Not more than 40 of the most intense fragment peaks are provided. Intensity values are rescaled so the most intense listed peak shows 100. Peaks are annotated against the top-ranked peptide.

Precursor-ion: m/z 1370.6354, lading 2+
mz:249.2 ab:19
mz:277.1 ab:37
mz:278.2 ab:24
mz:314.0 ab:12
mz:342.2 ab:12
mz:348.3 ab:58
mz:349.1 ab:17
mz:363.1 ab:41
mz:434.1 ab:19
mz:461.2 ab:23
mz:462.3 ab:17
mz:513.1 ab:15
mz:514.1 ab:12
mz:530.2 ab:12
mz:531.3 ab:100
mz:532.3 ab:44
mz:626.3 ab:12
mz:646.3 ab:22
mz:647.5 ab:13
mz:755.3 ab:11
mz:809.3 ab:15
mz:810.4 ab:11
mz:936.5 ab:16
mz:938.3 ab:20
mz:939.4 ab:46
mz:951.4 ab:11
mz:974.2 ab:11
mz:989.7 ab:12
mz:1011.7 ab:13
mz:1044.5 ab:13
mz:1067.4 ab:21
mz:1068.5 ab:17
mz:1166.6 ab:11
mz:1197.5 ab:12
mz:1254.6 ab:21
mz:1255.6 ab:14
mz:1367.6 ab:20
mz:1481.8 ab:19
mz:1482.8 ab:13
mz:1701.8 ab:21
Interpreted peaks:
ion	m/z
y3	363.1
y4	434.1
y5	531.3
y6	646.3
y7	809.3
y8	938.3
y9	1067.4
y10	1166.6
y12	1367.6
y22^2+	1197.5
b2	277.1
b3	348.3
b4	461.2
b9	939.4
y5-H2O	513.1
a2	249.2
y5 isotope	532.3
y9 isotope	1068.5
Best hit: IYAIGGYNSTGYLNSVEEYDPATDK
Reliability: 99%
Modifications: none
Molecular formula: C122H178N28O44
Monoisotopic mass: 2739.2552 Da
Precursor error: +0.4 ppm
Cleavages seen: 13 of 24
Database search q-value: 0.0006
Protein match: Kelch repeat protein (Ccel_0108, B8I4E2)
Position in protein: 195-219
Neutral mass: 2739.256 Da

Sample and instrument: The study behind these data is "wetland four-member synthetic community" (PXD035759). Sample conditions: organism: Ruminiclostridium cellulolyticum + Desulfovibrio vulgaris + Methanospirillum hungatei + Methanosaeta concilii; strain: H10 + Hildenborough + JF-1 + GP6; material: cells (quad-culture cell pellet); medium: modified VM medium with 10 g/L cellulose. Protein digestion was performed with trypsin. Instrument used: LTQ Orbitrap Elite. Fragmentation used: HCD. Fragment masses are of low resolution, good to about 0.5 m/z.